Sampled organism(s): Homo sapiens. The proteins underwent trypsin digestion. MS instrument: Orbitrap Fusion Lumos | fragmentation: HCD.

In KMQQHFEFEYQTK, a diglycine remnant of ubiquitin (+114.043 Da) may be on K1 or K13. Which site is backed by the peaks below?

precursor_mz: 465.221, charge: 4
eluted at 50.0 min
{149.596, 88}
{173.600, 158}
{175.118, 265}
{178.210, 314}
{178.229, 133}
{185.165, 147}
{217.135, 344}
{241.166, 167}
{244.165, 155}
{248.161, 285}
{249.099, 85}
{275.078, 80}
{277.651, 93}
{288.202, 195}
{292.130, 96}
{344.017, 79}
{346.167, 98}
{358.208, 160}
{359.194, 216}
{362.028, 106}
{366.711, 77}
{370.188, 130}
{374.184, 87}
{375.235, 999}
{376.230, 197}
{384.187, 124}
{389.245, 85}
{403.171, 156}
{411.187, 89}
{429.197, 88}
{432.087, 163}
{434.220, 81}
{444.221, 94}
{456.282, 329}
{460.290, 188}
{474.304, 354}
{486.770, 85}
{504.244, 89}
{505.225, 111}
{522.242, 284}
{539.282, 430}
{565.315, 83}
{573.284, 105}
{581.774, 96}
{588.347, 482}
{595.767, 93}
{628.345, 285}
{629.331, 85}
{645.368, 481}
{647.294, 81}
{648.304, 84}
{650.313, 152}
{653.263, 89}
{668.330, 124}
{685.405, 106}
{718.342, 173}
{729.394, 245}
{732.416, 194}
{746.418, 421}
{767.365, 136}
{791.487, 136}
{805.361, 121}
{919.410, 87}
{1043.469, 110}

The modification sits at K1, so the peptide is K(gg)MQQHFEFEYQTK. Putting the modification on K1 matches y2+ at 248.161, b7++ at 522.242 and y4+ at 539.282; putting it on K13 does not.

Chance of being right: 0.99
What each peak is: 248.16 y2+, 539.28 y4+, 668.33 y5+, 374.18 b2+, 767.37 b5+, 384.19 b5++, 1043.47 b7+, 522.24 b7++, 595.77 b8++, 358.21 y3-H2O+, 359.19 y3-NH3+, 650.31 y5-H2O+